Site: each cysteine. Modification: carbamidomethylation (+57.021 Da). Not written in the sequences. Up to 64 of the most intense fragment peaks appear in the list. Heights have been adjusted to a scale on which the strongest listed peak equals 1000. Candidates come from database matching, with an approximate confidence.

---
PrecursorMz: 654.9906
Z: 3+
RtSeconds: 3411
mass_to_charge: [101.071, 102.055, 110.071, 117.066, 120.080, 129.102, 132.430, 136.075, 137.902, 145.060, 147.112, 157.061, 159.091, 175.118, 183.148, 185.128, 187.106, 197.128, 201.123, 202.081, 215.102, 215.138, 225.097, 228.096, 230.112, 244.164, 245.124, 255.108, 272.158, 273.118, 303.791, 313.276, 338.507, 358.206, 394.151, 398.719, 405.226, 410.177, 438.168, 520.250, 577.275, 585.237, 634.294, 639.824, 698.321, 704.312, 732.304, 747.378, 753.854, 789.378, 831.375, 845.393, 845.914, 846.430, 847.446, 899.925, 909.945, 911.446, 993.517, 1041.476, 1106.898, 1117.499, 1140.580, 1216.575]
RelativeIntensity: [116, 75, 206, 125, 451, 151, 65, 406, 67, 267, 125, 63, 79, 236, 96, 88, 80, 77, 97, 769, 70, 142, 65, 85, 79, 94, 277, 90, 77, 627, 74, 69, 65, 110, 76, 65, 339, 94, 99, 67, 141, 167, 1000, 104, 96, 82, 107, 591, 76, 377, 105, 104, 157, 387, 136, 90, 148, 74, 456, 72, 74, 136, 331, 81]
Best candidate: SGGAIANDHFFVIGGDVMR
Assignment confidence: almost certain, 99%
Calculated mass: 1961.9418 Da
Mass error: +4.2 ppm
Backbone bonds with an ion: 14 of 18
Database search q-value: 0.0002
Source protein: Kelch domain-containing protein 8A-like isoform X1 (LOC116306075, A0A6P8IXW4)
Labelled peaks: 634.294 (y6), 202.081 (b3), 273.118 (b4), 747.378 (y7), 993.517 (y9), 120.080 (F immonium), 789.378 (y14++), 405.226 (y3), 1140.580 (y10), 245.124 (a4), 145.060 (b2), 175.118 (y1), 110.071 (H immonium), 845.914 (y15++), 909.945 (y17++), 577.275 (y5), 1117.499 (b11), 117.066 (a2), 255.108 (b4-H2O), 185.128 (AI internal), 1216.575 (b12), 187.106 (DV-CO internal), 753.854 (y13++), 215.102 (DV internal), 520.250 (y4)

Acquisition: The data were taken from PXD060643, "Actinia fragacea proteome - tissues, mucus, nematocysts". The sample analysed here came from Actinia fragacea. Sample details: extract: SDT buffer protein extract, trypsin digest. Protease for the digest: trypsin. Analysis was carried out on Q Exactive HF.